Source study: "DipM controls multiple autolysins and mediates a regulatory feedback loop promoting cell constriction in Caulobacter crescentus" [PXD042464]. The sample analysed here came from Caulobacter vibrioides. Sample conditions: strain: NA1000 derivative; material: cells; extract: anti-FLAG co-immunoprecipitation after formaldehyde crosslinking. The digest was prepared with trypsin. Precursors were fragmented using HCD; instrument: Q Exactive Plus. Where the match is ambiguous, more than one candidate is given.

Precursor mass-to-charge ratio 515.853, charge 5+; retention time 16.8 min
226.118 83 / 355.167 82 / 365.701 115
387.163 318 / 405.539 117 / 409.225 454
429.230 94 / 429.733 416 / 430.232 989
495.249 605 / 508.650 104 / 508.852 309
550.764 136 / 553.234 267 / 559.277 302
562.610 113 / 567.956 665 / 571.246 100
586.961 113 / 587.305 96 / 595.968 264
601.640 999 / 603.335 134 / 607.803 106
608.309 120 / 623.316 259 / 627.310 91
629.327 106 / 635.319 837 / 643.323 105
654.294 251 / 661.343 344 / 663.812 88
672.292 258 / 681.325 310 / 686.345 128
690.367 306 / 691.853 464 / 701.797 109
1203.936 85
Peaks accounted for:
  661.34 y5
  409.23 y6^2
  495.25 y8^2
  559.28 y9^2
  607.80 y10^2
  405.54 y10^3
  643.32 y11^2
  691.85 y12^2
  567.96 y14^3
  601.64 y15^3
  635.32 y16^3
  387.16 b3
  571.25 b5
  672.29 b6
  681.33 b12^2
  550.76 y9-NH3^2
  553.23 b5-H2O
  226.12 internal PQ
  608.31 y10^2 M+1
Peptide candidates:
1. DDRPSTTTYRPAPQGDRPFNQR (99%)
PTMs: none
Elemental formula: C108H167N37O37
Theoretical neutral mass: 2574.2324 Da
Share of listed intensity explained: 61%
Protein match: Translation initiation factor IF-2 (infB, Q9AC25)
Organism: Caulobacter vibrioides
Neutral mass: 2574.229 Da